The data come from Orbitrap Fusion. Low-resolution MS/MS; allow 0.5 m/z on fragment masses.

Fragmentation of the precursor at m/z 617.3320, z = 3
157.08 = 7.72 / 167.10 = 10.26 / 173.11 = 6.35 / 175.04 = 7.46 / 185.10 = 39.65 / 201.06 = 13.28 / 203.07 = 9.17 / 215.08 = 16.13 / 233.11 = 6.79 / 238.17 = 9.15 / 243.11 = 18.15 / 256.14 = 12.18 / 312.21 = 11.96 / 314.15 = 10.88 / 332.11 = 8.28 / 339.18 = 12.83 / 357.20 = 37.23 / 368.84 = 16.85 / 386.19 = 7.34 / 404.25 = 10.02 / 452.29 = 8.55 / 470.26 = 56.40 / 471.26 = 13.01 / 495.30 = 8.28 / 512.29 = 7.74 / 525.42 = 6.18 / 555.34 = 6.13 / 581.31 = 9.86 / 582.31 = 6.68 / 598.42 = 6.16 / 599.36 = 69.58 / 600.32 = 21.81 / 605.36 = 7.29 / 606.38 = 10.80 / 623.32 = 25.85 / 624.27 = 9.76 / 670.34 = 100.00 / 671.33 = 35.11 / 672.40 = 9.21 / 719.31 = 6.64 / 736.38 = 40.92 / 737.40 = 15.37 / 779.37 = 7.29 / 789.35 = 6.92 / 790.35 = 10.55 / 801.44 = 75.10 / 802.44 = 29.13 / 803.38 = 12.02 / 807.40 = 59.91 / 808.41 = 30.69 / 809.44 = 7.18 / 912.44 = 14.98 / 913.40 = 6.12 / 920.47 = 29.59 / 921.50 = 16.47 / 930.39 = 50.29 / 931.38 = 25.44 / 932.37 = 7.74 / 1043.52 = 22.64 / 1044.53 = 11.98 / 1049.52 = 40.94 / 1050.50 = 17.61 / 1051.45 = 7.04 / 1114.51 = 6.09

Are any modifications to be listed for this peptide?
Yes. Present: a heavy SILAC label on K1 and a heavy SILAC label on R16.

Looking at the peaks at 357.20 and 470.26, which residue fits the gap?
Difference 113.06, in line with leucine or isoleucine (L/I) (residue mass 113.08).

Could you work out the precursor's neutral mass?
1848.974 Da, which is the difference m/z − 1.00728 multiplied by 3.

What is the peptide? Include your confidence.
K(+8.01)TQEQLALEMAELTAR(+10.01)
Chance of being right: 99%

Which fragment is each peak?
y1 185.10 | y2 256.14 | y3 357.20 | y4 470.26 | y5 599.36 | y6 670.34 | y7 801.44 | y8 930.39 | y9 1043.52 | y10 1114.51 | b2 238.17 | b4 495.30 | b5 623.32 | b5++ 312.21 | b6 736.38 | b6++ 368.84 | b7 807.40 | b7++ 404.25 | b8 920.47 | b9 1049.52 | b9++ 525.42 | y1-H2O 167.10 | y3-H2O 339.18 | y5-H2O 581.31 | y8-H2O 912.44 | b6-NH3 719.31 | b7-NH3 790.35 | a7 779.37 | y4 isotope 471.26 | y5 isotope 600.32 | b5 isotope 624.27 | y6 isotope 671.33 | b6 isotope 737.40 | y7 isotope 802.44 | b7 isotope 808.41 | b8 isotope 921.50 | y8 isotope 931.38 | y9 isotope 1044.53 | b9 isotope 1050.50

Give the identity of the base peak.
m/z 670.34, ion y6, the last 6 residues (AELTAR), charge 1+.

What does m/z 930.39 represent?
m/z 930.39 corresponds to y8, i.e. the last 8 residues (EMAELTAR), charge 1+.

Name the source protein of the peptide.
Moesin (MSN, P26038), residues 412 to 427.

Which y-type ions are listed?
y1, y2, y3, y4, y5, y6, y7, y8, y9 and y10.